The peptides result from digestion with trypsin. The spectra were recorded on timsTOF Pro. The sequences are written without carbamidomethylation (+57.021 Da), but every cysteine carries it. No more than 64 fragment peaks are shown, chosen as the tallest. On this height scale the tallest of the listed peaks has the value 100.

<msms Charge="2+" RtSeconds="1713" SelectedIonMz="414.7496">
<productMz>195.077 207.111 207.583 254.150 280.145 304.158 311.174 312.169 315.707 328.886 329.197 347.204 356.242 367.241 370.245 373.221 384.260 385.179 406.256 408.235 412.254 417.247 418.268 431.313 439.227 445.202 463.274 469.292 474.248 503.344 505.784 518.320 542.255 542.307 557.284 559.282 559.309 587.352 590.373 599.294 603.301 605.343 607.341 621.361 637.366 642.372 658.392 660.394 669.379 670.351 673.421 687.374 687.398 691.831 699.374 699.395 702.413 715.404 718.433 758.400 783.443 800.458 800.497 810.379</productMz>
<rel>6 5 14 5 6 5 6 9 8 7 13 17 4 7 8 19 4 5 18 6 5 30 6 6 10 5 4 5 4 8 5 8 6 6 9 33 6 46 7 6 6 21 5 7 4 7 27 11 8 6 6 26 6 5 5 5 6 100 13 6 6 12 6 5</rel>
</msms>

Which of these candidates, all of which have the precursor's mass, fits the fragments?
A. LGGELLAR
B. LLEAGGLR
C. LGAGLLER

C, peptide LGAGLLER. b and y ions matched to peaks: 2 for A, 1 for B and 6 for C.

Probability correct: 95%
Peak assignments: 304.158 y2, 417.247 y3, 587.352 y5, 658.392 y6, 715.404 y7, 412.254 b5, 384.260 a5